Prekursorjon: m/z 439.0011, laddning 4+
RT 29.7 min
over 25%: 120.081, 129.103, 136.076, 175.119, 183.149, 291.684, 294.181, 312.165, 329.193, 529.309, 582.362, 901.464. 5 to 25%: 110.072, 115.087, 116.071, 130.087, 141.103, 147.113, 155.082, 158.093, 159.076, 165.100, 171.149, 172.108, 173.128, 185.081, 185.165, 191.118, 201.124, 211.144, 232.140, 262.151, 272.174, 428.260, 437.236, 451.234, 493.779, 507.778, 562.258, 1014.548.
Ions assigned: 155.082 = int. PG | 158.093 = y1-NH3 | 159.076 = int. SA | 165.100 = y3^2 | 173.128 = int. TV-CO | 175.119 = y1 | 183.149 = int. IP-CO | 201.124 = int. TV | 211.144 = int. IP | 232.140 = y2 | 312.165 = y3-NH3 | 329.193 = y3 | 428.260 = y4 | 451.234 = b8^2 | 507.778 = b9^2 | 529.309 = y5 | 901.464 = b8 | 1014.548 = b9
Interpretation: IKKEEDSAIPITVPGR
Conf.: strong, 90%
Modified residues: none; Elemental formula: C77H133N21O25; Monoisotopic mass: 1751.9781 Da; Precursor error: -1.6 ppm; Bonds covered: 7 of 15

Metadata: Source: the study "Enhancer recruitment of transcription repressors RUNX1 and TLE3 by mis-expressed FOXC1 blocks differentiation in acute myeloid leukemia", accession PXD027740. Taxonomy: Homo sapiens. Conditions of this sample: strain: Fujioka; material: cultured cells, crosslinked nuclear lysate; clinical group: acute myeloid leukemia; treatment: FOXC1 antibody pull-down; extract: RIME immunoprecipitate. The digest was prepared with trypsin. Spectra from Q Exactive, fragmentation method HCD.